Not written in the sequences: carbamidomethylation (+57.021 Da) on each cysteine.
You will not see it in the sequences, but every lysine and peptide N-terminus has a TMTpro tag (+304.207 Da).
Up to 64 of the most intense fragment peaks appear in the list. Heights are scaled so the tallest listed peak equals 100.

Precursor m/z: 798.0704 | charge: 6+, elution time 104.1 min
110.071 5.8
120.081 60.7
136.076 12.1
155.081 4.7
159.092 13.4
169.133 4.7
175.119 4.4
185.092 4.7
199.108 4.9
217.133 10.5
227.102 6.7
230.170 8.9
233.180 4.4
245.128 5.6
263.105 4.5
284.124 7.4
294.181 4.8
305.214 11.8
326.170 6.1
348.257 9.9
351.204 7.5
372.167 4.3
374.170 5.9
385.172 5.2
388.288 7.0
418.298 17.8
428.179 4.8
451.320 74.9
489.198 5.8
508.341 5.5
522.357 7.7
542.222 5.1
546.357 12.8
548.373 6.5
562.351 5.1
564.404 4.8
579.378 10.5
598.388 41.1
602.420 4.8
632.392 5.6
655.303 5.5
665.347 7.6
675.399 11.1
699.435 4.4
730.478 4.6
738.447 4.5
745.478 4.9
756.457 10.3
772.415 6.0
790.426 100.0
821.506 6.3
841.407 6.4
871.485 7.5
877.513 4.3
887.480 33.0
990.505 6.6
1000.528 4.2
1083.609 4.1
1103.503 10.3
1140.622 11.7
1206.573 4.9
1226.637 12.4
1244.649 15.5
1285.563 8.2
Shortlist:
* LQEDPPVGVSGAPSENNIMQWNAVIFGPEGTPFEDGTFK: 0.90
Modifications: only the fixed ones
Monoisotopic mass: 4782.3773 Da
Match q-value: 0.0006
Protein's organism: Rattus norvegicus
Measured neutral mass: 4782.379 Da
Order not fixed by the main ion series: P6-V7, V9-T31, P32-F33
Labelled peaks:
* 790.426 = b4
* 451.320 = y1
* 120.081 = Imm-F
* 598.388 = y2
* 887.480 = b5
* 418.298 = b1
* 1244.649 = y8
* 159.092 = Imm-W
* 546.357 = b2
* 1226.637 = y8-H2O
* 305.214 = cleaved tag
* 1140.622 = b8
* 675.399 = b3
* 217.133 = internal-PF-CO
* 756.457 = y4
* 351.204 = internal-PPVG
* 871.485 = y5
* 284.124 = internal-GPE
* 227.102 = internal-PE
* 772.415 = b4-H2O
* 374.170 = internal-PFE
* 489.198 = internal-PFED
* 245.128 = internal-PF
* 655.303 = internal-PSENNI
* 385.172 = internal-APSE
* 542.222 = internal-PSENN
* 199.108 = internal-TP
* 294.181 = internal-PPV
* 428.179 = internal-PSEN
* 155.081 = internal-GP
* 185.092 = internal-PS
* 738.447 = y4-H2O
* 699.435 = y3
* 372.167 = internal-WNA
* 1000.528 = y6
* 1083.609 = b7

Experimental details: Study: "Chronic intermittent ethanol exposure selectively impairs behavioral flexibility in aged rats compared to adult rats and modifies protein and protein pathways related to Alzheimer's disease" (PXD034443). Species sampled: Rattus norvegicus. Recorded for this sample: material: hippocampus; time: young adult (8 weeks old at start); tmt mix: ethanol gavage and water gavage rats; fraction: 24. Digested with trypsin. Instrument for these spectra: Q Exactive HF.